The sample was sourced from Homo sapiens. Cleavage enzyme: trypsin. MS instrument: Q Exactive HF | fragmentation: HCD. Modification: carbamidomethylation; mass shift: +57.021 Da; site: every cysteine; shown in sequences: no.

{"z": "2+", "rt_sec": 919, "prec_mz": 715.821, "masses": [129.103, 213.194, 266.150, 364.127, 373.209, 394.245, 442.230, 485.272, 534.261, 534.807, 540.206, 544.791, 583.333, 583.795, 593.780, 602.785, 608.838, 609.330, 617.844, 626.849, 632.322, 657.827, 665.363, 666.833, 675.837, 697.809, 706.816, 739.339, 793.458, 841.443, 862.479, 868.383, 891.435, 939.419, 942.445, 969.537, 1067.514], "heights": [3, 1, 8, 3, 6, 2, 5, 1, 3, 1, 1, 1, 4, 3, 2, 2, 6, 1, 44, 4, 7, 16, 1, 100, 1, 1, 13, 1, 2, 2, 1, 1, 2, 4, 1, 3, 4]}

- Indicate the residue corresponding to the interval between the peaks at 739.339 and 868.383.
  The match is glutamate (E): gap 129.044, residue mass 129.043.

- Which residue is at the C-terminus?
  It is lysine (K).

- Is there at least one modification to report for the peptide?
  Yes. To be listed: phosphorylation on S1 and phosphorylation on S9.

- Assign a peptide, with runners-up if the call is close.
  - S[Phospho]PVKAEAKS[Phospho]PEK | 99%

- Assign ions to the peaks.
  y1-H2O+ = 129.103 | b3-H3PO4+ = 266.150 | b3+ = 364.127 | y3+ = 373.209 | b4-H3PO4+ = 394.245 | y4-H3PO4+ = 442.230 | y9-H3PO4++ = 485.272 | y9++ = 534.261 | y10-H3PO4++ = 534.807 | y4+ = 540.206 | y11-H3PO4++ = 583.333 | y10++ = 583.795 | b11-H3PO4++ = 593.780 | y11++ = 632.322 | b7-H3PO4+ = 665.363 | prec-H3PO4++ = 666.833 | prec-H2O++ = 706.816 | y6+ = 739.339 | b8-H3PO4+ = 793.458 | y8-H3PO4+ = 841.443 | y7+ = 868.383 | b8+ = 891.435 | y8+ = 939.419 | y9-H3PO4+ = 969.537 | y9+ = 1067.514

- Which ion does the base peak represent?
  The signal at m/z 666.833 is annotated prec-H3PO4++: the whole peptide after loss of phosphoric acid.

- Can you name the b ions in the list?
  b3 and b8.